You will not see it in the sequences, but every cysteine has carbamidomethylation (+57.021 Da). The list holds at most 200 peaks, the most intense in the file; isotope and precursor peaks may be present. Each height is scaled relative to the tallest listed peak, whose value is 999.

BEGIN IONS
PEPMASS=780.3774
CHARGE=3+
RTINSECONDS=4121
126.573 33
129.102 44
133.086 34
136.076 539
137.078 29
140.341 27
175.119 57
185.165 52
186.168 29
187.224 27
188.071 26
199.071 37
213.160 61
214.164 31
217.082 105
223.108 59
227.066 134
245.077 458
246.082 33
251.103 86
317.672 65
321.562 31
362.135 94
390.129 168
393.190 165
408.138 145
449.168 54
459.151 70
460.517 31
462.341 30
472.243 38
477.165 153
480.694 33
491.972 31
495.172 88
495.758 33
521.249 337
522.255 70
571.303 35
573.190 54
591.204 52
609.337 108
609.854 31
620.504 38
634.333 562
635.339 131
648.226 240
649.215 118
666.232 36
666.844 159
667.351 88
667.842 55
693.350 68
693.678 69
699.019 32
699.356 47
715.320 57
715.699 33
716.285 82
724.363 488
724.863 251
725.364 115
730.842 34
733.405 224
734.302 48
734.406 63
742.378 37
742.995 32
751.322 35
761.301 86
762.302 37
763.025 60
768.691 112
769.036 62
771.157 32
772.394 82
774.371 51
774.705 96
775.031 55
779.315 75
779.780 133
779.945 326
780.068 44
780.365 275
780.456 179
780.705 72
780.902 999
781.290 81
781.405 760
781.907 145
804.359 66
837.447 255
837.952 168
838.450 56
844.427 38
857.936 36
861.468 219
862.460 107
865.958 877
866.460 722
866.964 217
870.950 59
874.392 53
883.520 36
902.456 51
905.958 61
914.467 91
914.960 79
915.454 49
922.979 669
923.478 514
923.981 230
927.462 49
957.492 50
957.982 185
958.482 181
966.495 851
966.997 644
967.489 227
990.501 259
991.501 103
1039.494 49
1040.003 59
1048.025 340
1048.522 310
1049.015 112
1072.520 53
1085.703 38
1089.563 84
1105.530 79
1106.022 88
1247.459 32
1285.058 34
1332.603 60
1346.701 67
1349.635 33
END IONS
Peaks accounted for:
175.119: y1
393.190: y3
521.249: y4
634.333: y5
317.672: y5^2+
733.405: y6
861.468: y7
990.501: y8
495.758: y8^2+
1089.563: y9
609.337: y10^2+
666.844: y11^2+
724.363: y12^2+
837.447: y14^2+
865.958: y15^2+
922.979: y16^2+
966.495: y17^2+
1048.025: y18^2+
699.019: y18^3+
1105.530: y19^2+
245.077: b2
408.138: b3
495.172: b4
666.232: b6
844.427: y7-17
772.394: y13-17^2+
914.467: y16-17^2+
957.492: y17-18^2+
957.982: y17-17^2+
227.066: b2-18
390.129: b3-18
477.165: b4-18
591.204: b5-18
648.226: b6-18
649.215: b6-17
874.392: b8-18
1332.603: b12-17
217.082: a2
774.371: precursor-18^3+
774.705: precursor-17^3+
185.165: internal VL-28
213.160: internal VL
223.108: internal YS-28
251.103: internal YS
472.243: internal LDDK
136.076: Imm-Y
137.078: Imm-Y iso1
246.082: b2 iso1
522.255: y4 iso1
635.339: y5 iso1
667.351: y11^2+ iso1
699.356: y18^3+ iso1
724.863: y12^2+ iso1
725.364: y12^2+ iso2
734.406: y6 iso1
837.952: y14^2+ iso1
838.450: y14^2+ iso2
866.460: y15^2+ iso1
866.964: y15^2+ iso2
914.960: y16-17^2+ iso1
915.454: y16-17^2+ iso2
923.478: y16^2+ iso1
923.981: y16^2+ iso2
958.482: y17-17^2+ iso1
966.997: y17^2+ iso1
991.501: y8 iso1
1048.522: y18^2+ iso1
1049.015: y18^2+ iso2
1106.022: y19^2+ iso1
Rank 1: EDYSNGLLDDKVEQVLQSMR (99%)
Theoretical neutral mass: 2338.1111 Da
Bonds covered: 17 of 19
Protein's organism: Schizosaccharomyces pombe
Observed mass: 2338.110 Da

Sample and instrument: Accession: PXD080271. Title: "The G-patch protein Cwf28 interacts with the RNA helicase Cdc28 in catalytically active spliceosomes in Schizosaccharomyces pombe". Species of origin: Schizosaccharomyces pombe. The study asks which proteins associate with the essential fission yeast G-patch protein Cwf28, to place it within the spliceosome. Native Cwf28-containing complexes were isolated by tandem affinity purification from a TAP-tagged strain and identified by LC-MS/MS. Two biological replicates were each measured in technical duplicate, with no control pulldown. Sample details: strain: h- cwf28-TAP::KanMX4; genotype: Cwf28 C-terminally TAP-tagged; material: tandem affinity purification eluate from cells; treatment: bait: Cwf28-TAP; medium: YE + 5S, 32 °C; extract: tandem affinity purification, tryptic digest. enzyme=trypsin. Tandem mass spectra were obtained on LTQ Orbitrap Elite by means of HCD fragmentation.